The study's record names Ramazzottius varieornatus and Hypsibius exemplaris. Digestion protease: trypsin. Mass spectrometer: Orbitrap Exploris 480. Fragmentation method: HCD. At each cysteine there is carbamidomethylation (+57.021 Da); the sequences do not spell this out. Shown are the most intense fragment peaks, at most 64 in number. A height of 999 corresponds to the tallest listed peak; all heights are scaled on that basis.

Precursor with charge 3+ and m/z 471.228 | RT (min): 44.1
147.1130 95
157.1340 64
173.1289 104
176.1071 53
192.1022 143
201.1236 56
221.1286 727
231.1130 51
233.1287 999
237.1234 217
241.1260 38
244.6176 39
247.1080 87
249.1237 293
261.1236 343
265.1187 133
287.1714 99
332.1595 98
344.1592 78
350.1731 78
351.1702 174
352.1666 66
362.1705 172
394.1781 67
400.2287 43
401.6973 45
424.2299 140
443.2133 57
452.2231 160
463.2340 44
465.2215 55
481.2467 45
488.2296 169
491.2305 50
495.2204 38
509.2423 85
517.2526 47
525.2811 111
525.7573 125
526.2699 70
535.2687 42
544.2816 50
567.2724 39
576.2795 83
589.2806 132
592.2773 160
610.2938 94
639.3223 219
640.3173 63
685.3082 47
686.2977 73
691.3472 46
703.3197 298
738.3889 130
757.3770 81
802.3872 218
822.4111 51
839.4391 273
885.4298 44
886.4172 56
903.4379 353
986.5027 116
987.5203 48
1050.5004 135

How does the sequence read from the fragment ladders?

Precursor m/z 471.228, charge 3+, neutral mass 1410.662 Da.

y ladder, starting at 19.018 for water plus a proton, read from the C-terminus:
y1 147.1130: +128.0952 = K
y3 351.1702: +204.0572 = a gap, perhaps G + M(+15.99)
y4 488.2296: +137.0594 = H
y5 589.2806: +101.0510 = T
y6 703.3197: +114.0391 = N
y7 802.3872: +99.0675 = V
y8 903.4379: +101.0507 = T
y9 1050.5004: +147.0625 = F
Last y -> MH+ (whole peptide): 361.17 = unidentified residues

b series | from N-terminus | start H+ (1.007):
b2 261.1236: +260.1163 = a gap, perhaps L/I + M(+15.99), or P + Y
b3 362.1705: +101.0469 = T
b4 509.2423: +147.0718 = F
b5 610.2938: +101.0515 = T

The steps fix <260.1163>TFTVNTH<204.0572>K, where a mass stands for residues that they leave open.

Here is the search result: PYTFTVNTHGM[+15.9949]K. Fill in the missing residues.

260.1163 Da is PY, whose residues add up to 260.116.
204.0572 Da is GM[+15.9949], whose residues add up to 204.057.
Whole peptide: calculated 1410.660 Da, measured 1410.662.

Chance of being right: 0.99
Fragment ions: 147.1130 -> y1; 173.1289 -> TV-CO internal; 201.1236 -> TV internal; 221.1286 -> TF-CO internal; 231.1130 -> TF-H2O internal; 233.1287 -> a2; 237.1234 -> YT-CO internal; 244.6176 -> y4 2+; 247.1080 -> YT-H2O internal; 249.1237 -> TF internal; 261.1236 -> b2; 265.1187 -> YT internal; 287.1714 -> y3-CH4SO; 332.1595 -> TFT-H2O internal; 344.1592 -> b3-H2O; 350.1731 -> TFT internal; 351.1702 -> y3; 352.1666 -> y6 2+; 362.1705 -> b3; 401.6973 -> y7 2+; 424.2299 -> y4-CH4SO; 443.2133 -> y8-H2O 2+; 452.2231 -> y8 2+; 465.2215 -> prec-H2O 3+; 481.2467 -> a4; 488.2296 -> y4; 491.2305 -> b4-H2O; 509.2423 -> b4; 525.2811 -> y5-CH4SO; 525.7573 -> y9 2+; 544.2816 -> y10-CH4SO 2+; 567.2724 -> y10-H2O 2+; 576.2795 -> y10 2+; 589.2806 -> y5; 592.2773 -> b5-H2O; 610.2938 -> b5; 639.3223 -> y6-CH4SO; 685.3082 -> y6-H2O; 686.2977 -> y6-NH3; 691.3472 -> b6-H2O; 703.3197 -> y6; 738.3889 -> y7-CH4SO; 802.3872 -> y7; 839.4391 -> y8-CH4SO; 885.4298 -> y8-H2O; 886.4172 -> y8-NH3; 903.4379 -> y8; 986.5027 -> y9-CH4SO; 1050.5004 -> y9